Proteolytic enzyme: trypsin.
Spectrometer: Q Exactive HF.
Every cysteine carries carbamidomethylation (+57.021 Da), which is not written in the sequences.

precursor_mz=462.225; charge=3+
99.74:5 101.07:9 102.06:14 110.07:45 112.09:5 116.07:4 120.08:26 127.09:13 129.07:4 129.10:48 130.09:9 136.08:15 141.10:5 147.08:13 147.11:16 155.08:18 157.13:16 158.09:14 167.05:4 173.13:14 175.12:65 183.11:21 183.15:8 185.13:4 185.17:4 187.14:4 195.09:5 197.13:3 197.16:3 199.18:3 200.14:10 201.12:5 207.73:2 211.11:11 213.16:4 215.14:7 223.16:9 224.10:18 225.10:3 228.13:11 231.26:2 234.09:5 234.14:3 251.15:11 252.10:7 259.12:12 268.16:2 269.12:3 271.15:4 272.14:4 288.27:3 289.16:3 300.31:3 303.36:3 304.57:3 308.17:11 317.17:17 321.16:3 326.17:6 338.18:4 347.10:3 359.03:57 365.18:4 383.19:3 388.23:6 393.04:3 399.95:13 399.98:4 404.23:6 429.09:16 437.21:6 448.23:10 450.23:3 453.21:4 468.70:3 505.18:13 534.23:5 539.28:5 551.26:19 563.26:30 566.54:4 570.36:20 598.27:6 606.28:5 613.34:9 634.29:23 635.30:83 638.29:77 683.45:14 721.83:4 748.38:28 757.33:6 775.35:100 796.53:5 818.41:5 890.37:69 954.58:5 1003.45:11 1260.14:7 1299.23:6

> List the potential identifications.
LNGPLDHSNFDR 99%

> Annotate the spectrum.
y(1) 175.12, y(3) 437.21, y(4) 551.26, y(5) 638.29, y(6) 775.35, y(7) 890.37, y(8) 1003.45, b(2) 228.13, y(1)-NH3 158.09, y(2)-H2O 272.14, y(4)-NH3 534.23, y(6)-H2O 757.33, b(2)-NH3 211.11, b(4)-NH3 365.18, a(2) 200.14, int(GPL) 268.16, int(NGP) 269.12, int(PLD) 326.17, int(GPLD) 383.19, int(LDHS) 453.21, immonium H 110.07, immonium R-NH3 112.09, immonium F 120.08

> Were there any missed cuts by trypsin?
The peptide contains none.

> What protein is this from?
cGMP-dependent protein kinase 1 (cGK1, E7BBH9), residues 1004 to 1015; the same sequence is also encoded elsewhere (other genes: 1).